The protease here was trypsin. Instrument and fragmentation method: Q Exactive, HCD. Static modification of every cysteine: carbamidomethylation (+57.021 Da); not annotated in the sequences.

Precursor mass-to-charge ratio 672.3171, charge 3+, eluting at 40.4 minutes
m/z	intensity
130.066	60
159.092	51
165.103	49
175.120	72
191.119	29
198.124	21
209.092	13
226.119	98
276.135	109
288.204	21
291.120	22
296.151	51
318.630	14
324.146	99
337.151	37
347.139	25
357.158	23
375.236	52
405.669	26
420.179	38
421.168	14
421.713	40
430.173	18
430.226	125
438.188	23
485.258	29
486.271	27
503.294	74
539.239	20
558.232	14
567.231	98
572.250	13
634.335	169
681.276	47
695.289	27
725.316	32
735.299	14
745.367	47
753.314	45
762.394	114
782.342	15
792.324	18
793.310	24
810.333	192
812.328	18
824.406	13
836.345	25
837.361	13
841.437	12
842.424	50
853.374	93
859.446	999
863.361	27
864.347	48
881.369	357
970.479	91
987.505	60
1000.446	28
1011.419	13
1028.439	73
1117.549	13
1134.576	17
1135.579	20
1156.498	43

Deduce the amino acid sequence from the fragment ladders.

With a charge of 3+, the precursor at m/z 672.3171 amounts to 2013.929 Da as a neutral molecule.

y-ion ladder, read starting at the C-terminus, from H2O plus a proton (19.018):
y1 175.120: +156.102 = R
y2 288.204: +113.084 = L/I
y3 375.236: +87.032 = S
y4 503.294: +128.058 = Q
y5 634.335: +131.041 = M
y6 762.394: +128.059 = Q
y7 859.446: +97.052 = P
y8 987.505: +128.059 = Q
y9 1134.576: +147.071 = F
Interval from the last y ion to the full peptide (MH+): 880.36 = a gap (residues unknown)

With a proton (1.007) as the starting point, the b ladder from the N-terminus reads:
b2 324.146: +323.139 = possibly H + W (order not shown)
b3 438.188: +114.042 = N
b4 567.231: +129.043 = E
b5 753.314: +186.083 = W
b6 810.333: +57.019 = G
b7 881.369: +71.036 = A
b8 1028.439: +147.070 = F
b9 1156.498: +128.059 = Q

Combined: [323.139]NEWGAFQPQMQSLR. These steps give only the mass of each gap. Each L may be isoleucine.

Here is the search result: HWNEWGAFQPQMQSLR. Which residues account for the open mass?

323.139 = HW (calculated 323.138)
The whole peptide comes to 2013.927 Da, against 2013.929 measured.

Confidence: secure, 99%
Interpreted peaks: 175.120 y1, 288.204 y2, 375.236 y3, 503.294 y4, 634.335 y5, 762.394 y6, 859.446 y7, 430.226 y7++, 987.505 y8, 1134.576 y9, 324.146 b2, 438.188 b3, 567.231 b4, 753.314 b5, 810.333 b6, 405.669 b6++, 881.369 b7, 1028.439 b8, 1156.498 b9, 486.271 y4-NH3, 745.367 y6-NH3, 841.437 y7-H2O, 842.424 y7-NH3, 421.713 y7-NH3++, 970.479 y8-NH3, 1117.549 y9-NH3, 420.179 b3-H2O, 735.299 b5-H2O, 792.324 b6-H2O, 793.310 b6-NH3, 863.361 b7-H2O, 864.347 b7-NH3, 1011.419 b8-NH3, 296.151 a2, 539.239 a4, 725.316 a5, 782.342 a6, 853.374 a7, 1000.446 a8, 198.124 QP-CO internal, 226.119 QP internal, 276.135 FQ internal, 347.139 MQS internal, 357.158 PQM internal, 430.173 WNE internal, 572.250 PQMQS internal, 159.092 Imm-W, 1135.579 y9 iso1